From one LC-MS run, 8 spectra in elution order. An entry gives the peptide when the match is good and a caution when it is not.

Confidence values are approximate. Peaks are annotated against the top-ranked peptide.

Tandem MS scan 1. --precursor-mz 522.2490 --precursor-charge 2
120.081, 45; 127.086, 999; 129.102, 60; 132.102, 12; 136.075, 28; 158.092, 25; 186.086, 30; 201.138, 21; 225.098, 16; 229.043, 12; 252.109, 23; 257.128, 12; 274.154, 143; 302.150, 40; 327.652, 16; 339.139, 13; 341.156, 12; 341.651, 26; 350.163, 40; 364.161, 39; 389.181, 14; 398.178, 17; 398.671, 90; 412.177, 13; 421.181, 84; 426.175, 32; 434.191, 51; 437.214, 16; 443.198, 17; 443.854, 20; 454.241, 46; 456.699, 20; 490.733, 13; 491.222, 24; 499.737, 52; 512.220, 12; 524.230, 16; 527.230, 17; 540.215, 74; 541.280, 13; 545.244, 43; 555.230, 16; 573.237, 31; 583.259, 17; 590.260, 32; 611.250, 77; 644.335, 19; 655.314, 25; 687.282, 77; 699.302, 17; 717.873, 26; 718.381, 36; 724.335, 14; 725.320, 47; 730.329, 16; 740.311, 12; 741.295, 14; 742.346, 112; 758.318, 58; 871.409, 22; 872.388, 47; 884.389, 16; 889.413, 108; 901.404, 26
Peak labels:
  132.102 y1+
  454.241 y4+
  655.314 y6+
  742.346 y7+
  889.413 y8+
  302.150 b2+
  389.181 b3+
  590.260 b5+
  364.161 b6++
  421.181 b7++
  456.699 b8++
  437.214 y4-NH3+
  724.335 y7-H2O+
  725.320 y7-NH3+
  871.409 y8-H2O+
  872.388 y8-NH3+
  412.177 b7-H2O++
  127.086 a1+
  274.154 a2+
  158.092 internal NA-CO
  186.086 internal NA
  225.098 internal SH
  252.109 internal HN
  339.139 internal NSH
  426.175 internal SNSH
  120.081 imm(F)
Top hit: (+57.02)-PFSNSHNAL
How sure: 0.80
Alternative assignments: n/a

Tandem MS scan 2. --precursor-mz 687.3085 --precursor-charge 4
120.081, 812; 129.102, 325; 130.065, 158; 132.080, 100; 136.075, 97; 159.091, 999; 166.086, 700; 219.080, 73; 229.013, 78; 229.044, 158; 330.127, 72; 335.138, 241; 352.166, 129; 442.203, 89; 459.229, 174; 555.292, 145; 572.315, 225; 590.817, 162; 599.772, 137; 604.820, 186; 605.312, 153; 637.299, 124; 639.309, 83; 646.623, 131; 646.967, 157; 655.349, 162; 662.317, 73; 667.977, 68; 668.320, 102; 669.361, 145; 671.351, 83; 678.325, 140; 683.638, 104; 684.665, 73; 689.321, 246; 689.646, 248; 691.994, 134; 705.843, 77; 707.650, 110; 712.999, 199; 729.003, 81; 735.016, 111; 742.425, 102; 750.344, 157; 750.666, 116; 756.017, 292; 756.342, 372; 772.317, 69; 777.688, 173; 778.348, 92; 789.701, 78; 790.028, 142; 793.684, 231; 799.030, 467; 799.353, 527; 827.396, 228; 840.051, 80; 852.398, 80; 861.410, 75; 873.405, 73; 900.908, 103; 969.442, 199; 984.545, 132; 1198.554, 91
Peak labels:
  166.086 y1+
  352.166 y2+
  742.425 b6+
  984.545 b8+
  604.820 b10++
  705.843 b12++
  827.396 b14++
  900.908 b15++
  969.442 b16++
  646.623 b16+++
  689.321 b17+++
  712.999 b18+++
  756.017 b19+++
  799.030 b20+++
  330.127 internal AEE
  120.081 imm(F)
  159.091 imm(W)
Top hit: KEIRSQLESHSDQN(+0.98)M(+15.99)HQAEEWF
How sure: 0.75
Alternative assignments: KEIRSQLESHSDQ(+0.98)NM(+15.99)HQAEEWF (confidence 0.20)

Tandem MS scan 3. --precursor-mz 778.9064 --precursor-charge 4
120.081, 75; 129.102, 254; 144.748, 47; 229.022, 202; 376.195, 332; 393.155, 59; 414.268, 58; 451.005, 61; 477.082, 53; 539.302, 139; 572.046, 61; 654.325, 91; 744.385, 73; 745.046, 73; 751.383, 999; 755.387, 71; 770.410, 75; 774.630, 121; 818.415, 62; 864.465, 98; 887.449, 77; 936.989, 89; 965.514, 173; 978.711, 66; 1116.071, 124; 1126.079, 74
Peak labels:
  539.302 y4+
  654.325 y5+
  751.383 y6+
  376.195 y6++
  864.465 y7+
  965.514 y8+
  414.268 b4+
  755.387 b7+
  887.449 b15++
  936.989 b16++
  1116.071 b20-H2O++
  120.081 imm(F)
Top hit: KLATPEDKQDIDKQYVGFATLPN(+0.98)QVHR
How sure: 0.85
Alternative assignments: n/a

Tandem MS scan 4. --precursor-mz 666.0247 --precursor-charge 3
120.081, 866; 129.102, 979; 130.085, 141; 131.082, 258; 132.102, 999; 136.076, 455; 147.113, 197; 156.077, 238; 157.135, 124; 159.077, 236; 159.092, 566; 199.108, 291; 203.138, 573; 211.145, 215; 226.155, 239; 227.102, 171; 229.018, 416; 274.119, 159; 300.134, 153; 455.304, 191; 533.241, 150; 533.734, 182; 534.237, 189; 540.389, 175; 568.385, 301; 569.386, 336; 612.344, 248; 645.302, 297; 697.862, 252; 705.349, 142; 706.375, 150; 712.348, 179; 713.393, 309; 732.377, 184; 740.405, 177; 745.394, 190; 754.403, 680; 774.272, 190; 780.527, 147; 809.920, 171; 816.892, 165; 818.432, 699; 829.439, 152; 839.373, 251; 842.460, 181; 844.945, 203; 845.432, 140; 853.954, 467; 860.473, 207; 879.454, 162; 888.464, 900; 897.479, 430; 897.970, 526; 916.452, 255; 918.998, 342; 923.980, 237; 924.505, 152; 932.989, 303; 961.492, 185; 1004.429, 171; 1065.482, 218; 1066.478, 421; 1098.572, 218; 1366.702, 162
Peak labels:
  132.102 y1+
  203.138 y2+
  226.155 b2+
  612.344 b5+
  713.393 b6+
  860.473 b7+
  697.862 b12++
  754.403 b13++
  818.432 b14++
  853.954 b15++
  897.479 b16++
  932.989 b17++
  1366.702 y13-H2O+
  740.405 y14-H2O++
  842.460 b7-H2O+
  745.394 b13-H2O++
  809.920 b14-NH3++
  844.945 b15-H2O++
  845.432 b15-NH3++
  888.464 b16-H2O++
  923.980 b17-H2O++
  131.082 internal AS-CO
  159.077 internal AS
  274.119 internal W(+15.99)A
  300.134 internal PW(+15.99)
  120.081 imm(F)
  136.076 imm(Y)
  159.092 imm(W)
Top hit: KPW(+15.99)ALTFSYGRALQASAL
How sure: 0.70
Alternative assignments: n/a

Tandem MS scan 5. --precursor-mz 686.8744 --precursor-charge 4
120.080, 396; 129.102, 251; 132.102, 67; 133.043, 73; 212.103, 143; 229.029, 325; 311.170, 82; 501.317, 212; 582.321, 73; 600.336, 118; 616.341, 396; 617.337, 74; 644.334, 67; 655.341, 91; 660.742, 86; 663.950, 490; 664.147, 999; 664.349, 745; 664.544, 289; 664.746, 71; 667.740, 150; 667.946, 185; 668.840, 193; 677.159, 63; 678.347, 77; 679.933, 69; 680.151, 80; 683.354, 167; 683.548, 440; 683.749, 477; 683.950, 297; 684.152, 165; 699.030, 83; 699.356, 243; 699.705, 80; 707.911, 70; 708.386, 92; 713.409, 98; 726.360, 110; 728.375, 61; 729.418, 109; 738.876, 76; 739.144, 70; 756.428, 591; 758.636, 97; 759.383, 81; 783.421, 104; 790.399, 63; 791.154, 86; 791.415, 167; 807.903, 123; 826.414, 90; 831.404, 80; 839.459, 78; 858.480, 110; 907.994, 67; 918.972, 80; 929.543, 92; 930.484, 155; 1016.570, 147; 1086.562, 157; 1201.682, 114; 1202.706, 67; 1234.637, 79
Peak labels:
  501.317 y5+
  616.341 y6+
  729.418 y7+
  929.543 y9+
  1016.570 y10+
  1201.682 y12+
  707.911 y14++
  756.428 y15++
  858.480 y17++
  907.994 y18++
  600.336 b6+
  713.409 b7+
  930.484 b9+
  1086.562 b11+
  582.321 b6-H2O+
  311.170 internal PNV
  120.080 imm(F)
  133.043 imm(C(cam))
Top hit: KDGVVTIGC(+57.02)VGFPNVGKSSLIN(+0.98)GLVGR
How sure: 0.99
Alternative assignments: n/a

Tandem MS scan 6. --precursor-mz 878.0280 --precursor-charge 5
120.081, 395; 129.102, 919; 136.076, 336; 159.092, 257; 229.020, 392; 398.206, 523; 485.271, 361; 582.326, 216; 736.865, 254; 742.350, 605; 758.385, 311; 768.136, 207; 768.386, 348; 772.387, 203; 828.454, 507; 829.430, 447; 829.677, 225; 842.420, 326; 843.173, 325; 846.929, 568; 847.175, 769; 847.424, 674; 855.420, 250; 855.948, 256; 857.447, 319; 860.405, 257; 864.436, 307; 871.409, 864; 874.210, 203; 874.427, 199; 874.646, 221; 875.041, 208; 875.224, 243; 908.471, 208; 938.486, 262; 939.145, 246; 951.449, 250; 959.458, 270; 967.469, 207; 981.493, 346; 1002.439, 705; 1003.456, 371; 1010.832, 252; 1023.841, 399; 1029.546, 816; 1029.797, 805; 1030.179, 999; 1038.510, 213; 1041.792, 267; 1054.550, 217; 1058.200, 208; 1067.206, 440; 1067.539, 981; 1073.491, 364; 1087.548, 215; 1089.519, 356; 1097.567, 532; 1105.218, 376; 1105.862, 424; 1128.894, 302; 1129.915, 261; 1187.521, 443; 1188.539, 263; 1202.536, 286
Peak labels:
  398.206 y3+
  582.326 y5+
  742.350 y6+
  871.409 y7+
  1002.439 y8+
  1073.491 y9+
  1187.521 y10+
  1029.797 y26+++
  485.271 b4+
  828.454 b14++
  938.486 b23+++
  981.493 b24+++
  1067.206 b27+++
  1105.218 b28+++
  1128.894 b29+++
  874.427 parent-H2O^5
  120.081 imm(F)
  159.092 imm(W)
  1067.539 b27+++ 13C
Top hit: KLQN(+0.98)QRGGRIFLQDIKKPDC(+57.02)DDWESGLNAMEC(+57.02)ALHLE
How sure: 0.60
Alternative assignments: KLQ(+0.98)NQRGGRIFLQDIKKPDC(+57.02)DDWESGLNAMEC(+57.02)ALHLE (confidence 0.10); KLQNQRGGRIFLQ(+0.98)DIKKPDC(+57.02)DDWESGLNAMEC(+57.02)ALHLE (confidence 0.10); KLQNQ(+0.98)RGGRIFLQDIKKPDC(+57.02)DDWESGLNAMEC(+57.02)ALHLE (confidence 0.05)

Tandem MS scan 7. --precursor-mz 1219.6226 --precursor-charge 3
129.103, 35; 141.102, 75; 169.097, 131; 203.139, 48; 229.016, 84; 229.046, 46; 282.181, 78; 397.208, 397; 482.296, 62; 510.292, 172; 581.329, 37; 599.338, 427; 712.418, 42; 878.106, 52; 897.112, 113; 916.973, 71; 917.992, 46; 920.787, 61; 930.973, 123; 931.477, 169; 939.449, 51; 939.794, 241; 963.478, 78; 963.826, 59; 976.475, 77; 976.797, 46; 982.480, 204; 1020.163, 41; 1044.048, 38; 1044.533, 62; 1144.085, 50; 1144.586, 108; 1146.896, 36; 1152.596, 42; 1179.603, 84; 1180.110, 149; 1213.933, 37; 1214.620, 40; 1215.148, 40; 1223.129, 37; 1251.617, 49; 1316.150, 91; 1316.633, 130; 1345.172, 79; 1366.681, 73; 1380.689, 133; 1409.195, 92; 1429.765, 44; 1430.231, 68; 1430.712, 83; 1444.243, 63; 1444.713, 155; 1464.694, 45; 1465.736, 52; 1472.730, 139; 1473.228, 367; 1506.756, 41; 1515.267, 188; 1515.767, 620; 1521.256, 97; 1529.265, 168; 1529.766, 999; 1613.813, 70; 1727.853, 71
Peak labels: -
Top hit: unidentified

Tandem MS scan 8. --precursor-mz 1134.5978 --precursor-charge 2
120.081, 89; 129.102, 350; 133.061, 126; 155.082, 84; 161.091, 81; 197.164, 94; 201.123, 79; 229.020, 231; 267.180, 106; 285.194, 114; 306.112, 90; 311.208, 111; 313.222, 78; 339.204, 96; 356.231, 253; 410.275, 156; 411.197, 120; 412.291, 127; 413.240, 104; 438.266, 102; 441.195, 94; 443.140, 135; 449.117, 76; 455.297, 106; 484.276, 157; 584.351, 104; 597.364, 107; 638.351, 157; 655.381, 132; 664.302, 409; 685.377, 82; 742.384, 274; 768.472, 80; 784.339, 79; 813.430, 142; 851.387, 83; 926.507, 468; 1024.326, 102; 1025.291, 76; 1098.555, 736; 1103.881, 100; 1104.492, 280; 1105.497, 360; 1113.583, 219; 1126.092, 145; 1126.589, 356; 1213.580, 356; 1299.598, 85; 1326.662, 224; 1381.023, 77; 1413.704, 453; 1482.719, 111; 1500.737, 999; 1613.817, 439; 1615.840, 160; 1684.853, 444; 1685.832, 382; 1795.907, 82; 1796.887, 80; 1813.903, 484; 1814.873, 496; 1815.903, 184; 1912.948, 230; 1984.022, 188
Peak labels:
  685.377 y5+
  742.384 y6+
  813.430 y7+
  926.507 y8+
  1098.555 y10+
  1213.580 y11+
  1326.662 y12+
  1413.704 y13+
  1500.737 y14+
  1613.817 y15+
  1684.853 y16+
  1813.903 y17+
  1912.948 y18+
  1984.022 y19+
  285.194 b2+
  356.231 b3+
  455.297 b4+
  584.351 b5+
  655.381 b6+
  768.472 b7+
  1482.719 y14-H2O+
  1795.907 y17-H2O+
  1796.887 y17-NH3+
  267.180 b2-H2O+
  339.204 b3-NH3+
  438.266 b4-NH3+
  638.351 b6-NH3+
  1126.092 parent-NH3++
  201.123 internal LS
  413.240 internal LAVE
  1126.589 parent-NH3++ 13C
Top hit: (+43.01)-KLAVEALSSLDGDLAGRYYAL
How sure: 0.85
Alternative assignments: n/a

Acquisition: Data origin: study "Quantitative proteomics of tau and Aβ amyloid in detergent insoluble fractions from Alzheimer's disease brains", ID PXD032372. Species sampled: Homo sapiens. The sample: material: frontal cortex; clinical group: Alzheimer's disease. Protease: Lys-N. Acquisition: HCD on Orbitrap Eclipse.